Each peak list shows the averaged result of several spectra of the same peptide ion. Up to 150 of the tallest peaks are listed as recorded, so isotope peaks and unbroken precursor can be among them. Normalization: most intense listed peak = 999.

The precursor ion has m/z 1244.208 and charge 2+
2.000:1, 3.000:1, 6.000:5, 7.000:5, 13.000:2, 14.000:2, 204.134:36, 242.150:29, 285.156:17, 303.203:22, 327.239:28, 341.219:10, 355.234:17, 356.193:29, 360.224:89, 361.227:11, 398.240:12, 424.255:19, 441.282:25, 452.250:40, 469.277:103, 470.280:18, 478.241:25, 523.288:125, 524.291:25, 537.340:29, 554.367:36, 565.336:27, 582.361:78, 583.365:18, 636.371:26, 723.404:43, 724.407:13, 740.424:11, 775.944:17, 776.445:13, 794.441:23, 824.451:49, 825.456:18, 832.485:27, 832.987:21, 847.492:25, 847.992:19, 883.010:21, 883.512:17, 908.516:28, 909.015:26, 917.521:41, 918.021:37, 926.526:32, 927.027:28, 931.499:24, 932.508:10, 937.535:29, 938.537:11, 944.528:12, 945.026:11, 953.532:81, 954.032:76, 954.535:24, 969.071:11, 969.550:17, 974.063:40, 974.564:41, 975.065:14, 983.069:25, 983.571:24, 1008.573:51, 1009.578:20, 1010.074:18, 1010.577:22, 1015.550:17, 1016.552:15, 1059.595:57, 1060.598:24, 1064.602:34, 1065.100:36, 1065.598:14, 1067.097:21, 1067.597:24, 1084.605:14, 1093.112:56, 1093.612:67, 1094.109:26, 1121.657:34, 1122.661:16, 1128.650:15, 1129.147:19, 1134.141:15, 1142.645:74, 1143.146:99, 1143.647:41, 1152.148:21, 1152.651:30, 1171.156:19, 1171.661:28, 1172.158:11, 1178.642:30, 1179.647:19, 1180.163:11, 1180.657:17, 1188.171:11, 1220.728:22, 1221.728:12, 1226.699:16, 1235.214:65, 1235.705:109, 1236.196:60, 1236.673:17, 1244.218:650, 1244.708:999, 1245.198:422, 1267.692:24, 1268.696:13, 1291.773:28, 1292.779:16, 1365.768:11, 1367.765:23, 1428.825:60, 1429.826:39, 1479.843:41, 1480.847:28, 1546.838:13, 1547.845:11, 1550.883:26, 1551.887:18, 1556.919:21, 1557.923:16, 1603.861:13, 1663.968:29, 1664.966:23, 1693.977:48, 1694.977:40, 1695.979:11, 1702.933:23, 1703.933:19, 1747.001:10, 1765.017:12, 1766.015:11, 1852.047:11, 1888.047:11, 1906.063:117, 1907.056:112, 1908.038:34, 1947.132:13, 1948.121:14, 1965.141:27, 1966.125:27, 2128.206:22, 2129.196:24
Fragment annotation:
ion	m/z
y2	204.134
b3	242.150
int GIN	285.156
y3	303.203
a4	327.239
int INI	341.219
b4	355.234
int AGIN	356.193
y4	360.224
y4+i	361.227
int GINI	398.240
a5	441.282
b5-NH3	452.250
b5	469.277
b5+i	470.280
int PDHK	478.241
y5	523.288
y5+i	524.291
a6	554.367
b6-NH3	565.336
b6	582.361
b6+i	583.365
y6	636.371
y7	723.404
y7+i	724.407
b14²⁺	740.424
b15²⁺	775.944
b15²⁺+i	776.445
b8	794.441
y8	824.451
y8+i	825.456
b16²⁺	832.485
b16²⁺+i	832.987
y16²⁺	847.492
y16²⁺+i	847.992
b17²⁺	883.010
b17²⁺+i	883.512
b18-H2O²⁺	917.521
b18-H2O²⁺+i	918.021
b18²⁺	926.526
b18²⁺+i	927.027
b9	931.499
b9+i	932.508
y9	937.535
y9+i	938.537
y18-H2O²⁺	944.528
y18-H2O²⁺+i	945.026
y18²⁺	953.532
y18²⁺+i	954.032
y18²⁺+2i	954.535
b19-H2O²⁺	974.063
b19-H2O²⁺+i	974.564
b19-H2O²⁺+2i	975.065
b19²⁺	983.069
b19²⁺+i	983.571
y10	1008.573
y10+i	1009.578
y10+2i	1010.577
b10	1059.595
b10+i	1060.598
b20²⁺	1064.602
b20²⁺+i	1065.100
b20²⁺+2i	1065.598
y20²⁺	1067.097
y20²⁺+i	1067.597
b21-NH3²⁺	1084.605
b21²⁺	1093.112
b21²⁺+i	1093.612
b21²⁺+2i	1094.109
y11	1121.657
y11+i	1122.661
b22-NH3²⁺	1134.141
b22²⁺	1142.645
b22²⁺+i	1143.146
b22²⁺+2i	1143.647
y22²⁺	1152.148
y22²⁺+i	1152.651
b23²⁺	1171.156
b23²⁺+i	1171.661
b23²⁺+2i	1172.158
b11-H2O	1178.642
b11-H2O+i	1179.647
b11-H2O+2i	1180.657
y12	1220.728
y12+i	1221.728
parent-H2O²⁺	1235.214
parent-NH3²⁺	1235.705
parent-NH3²⁺+i	1236.196
parent²⁺	1244.218
parent²⁺+i	1244.708
parent²⁺+2i	1245.198
b12	1267.692
b12+i	1268.696
y13	1291.773
y13+i	1292.779
y14	1428.825
y14+i	1429.826
b14	1479.843
b14+i	1480.847
b15	1550.883
b15+i	1551.887
y15	1556.919
y15+i	1557.923
b16	1663.968
b16+i	1664.966
y16	1693.977
y16+i	1694.977
y16+2i	1695.979
b17-H2O	1747.001
b17	1765.017
b17+i	1766.015
b18	1852.047
y18-H2O	1888.047
y18	1906.063
y18+i	1907.056
y18+2i	1908.038
b19-H2O	1947.132
b19-H2O+i	1948.121
b19	1965.141
b19+i	1966.125
b20	2128.206
b20+i	2129.196
Best match: IAGINIPDHKHAVIALTSIYGVGK
Certainty: 0.99
Chemical formula: C114H187N31O31
Monoisotopic mass: 2486.4009 Da
Matched intensity: 94%
Bonds covered: 21 of 23
Source protein: Small ribosomal subunit protein uS13 (rpsM, P0A7S9)
Organism: Escherichia coli

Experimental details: This one is from Escherichia coli. The peptide ions were fragmented by HCD.